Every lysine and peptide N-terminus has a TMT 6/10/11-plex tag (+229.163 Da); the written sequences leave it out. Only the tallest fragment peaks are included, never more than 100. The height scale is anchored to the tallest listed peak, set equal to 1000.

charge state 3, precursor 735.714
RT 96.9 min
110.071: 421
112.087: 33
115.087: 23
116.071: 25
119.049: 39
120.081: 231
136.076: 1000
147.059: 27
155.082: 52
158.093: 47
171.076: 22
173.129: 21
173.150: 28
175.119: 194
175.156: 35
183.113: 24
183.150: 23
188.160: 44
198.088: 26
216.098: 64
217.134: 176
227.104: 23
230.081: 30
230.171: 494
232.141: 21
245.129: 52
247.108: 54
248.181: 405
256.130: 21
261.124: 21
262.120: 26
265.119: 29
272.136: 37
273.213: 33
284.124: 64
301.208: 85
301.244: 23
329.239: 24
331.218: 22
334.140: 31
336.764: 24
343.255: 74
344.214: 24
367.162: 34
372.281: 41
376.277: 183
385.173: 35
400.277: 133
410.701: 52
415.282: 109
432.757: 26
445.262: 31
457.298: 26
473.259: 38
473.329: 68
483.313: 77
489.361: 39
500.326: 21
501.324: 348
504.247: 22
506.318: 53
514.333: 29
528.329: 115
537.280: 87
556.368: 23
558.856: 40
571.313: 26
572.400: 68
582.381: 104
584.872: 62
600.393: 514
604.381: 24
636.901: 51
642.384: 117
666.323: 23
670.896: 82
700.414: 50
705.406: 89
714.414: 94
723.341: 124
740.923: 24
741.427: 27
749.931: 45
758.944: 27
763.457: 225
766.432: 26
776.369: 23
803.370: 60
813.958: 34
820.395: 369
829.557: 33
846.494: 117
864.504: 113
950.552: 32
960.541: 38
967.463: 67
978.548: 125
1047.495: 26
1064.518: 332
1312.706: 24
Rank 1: AVTVYTNYPFPGETFNR
Chance of being right: 0.99
Modified residues: only the fixed ones
Monoisotopic mass: 2204.1105 Da
Share of listed intensity explained: 66%
Bond coverage: 14 of 16
Protein: Glycogen debranching enzyme (AGL, P35573)
Position in protein: 43-59
Protein's organism: Homo sapiens
Measured neutral mass: 2204.120 Da
Peaks accounted for: Y immonium at 136.076, b4 at 600.393, cleaved tag at 230.171, y7 at 820.395, b3 at 501.324, y9 at 1064.518, F immonium at 120.081, b5 at 763.457, y1 at 175.119, internal-PF-CO at 217.134, b2 at 400.277, b7 at 978.548, y6 at 723.341, b6-H2O at 846.494, b6 at 864.504, b4-H2O at 582.381, y4 at 537.280, b1 at 301.208, b3-H2O at 483.313, a3 at 473.329, a4 at 572.400, y8 at 967.463, internal-PGE at 284.124, internal-TN at 216.098, y13^2 at 803.370, internal-YT-H2O at 247.108, internal-PG at 155.082, internal-PF at 245.129, y7^2 at 410.701, y1-NH3 at 158.093, a2 at 372.281, b7-H2O at 960.541, y2-NH3 at 272.136, internal-PGET at 385.173, R-NH3 immonium at 112.087, a1 at 273.213, a7 at 950.552, internal-YT at 265.119, y9-NH3 at 1047.495, internal-FN at 262.120, internal-TN-H2O at 198.088, y5 at 666.323, internal-YP at 261.124

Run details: Source organism: Homo sapiens. Sample details: strain: HUDEP2; material: cells; mixed conditions: wild type and HBB knockout. The enzyme used for digestion was trypsin. The mass spectrometer used was LTQ Orbitrap, with HCD as the fragmentation method.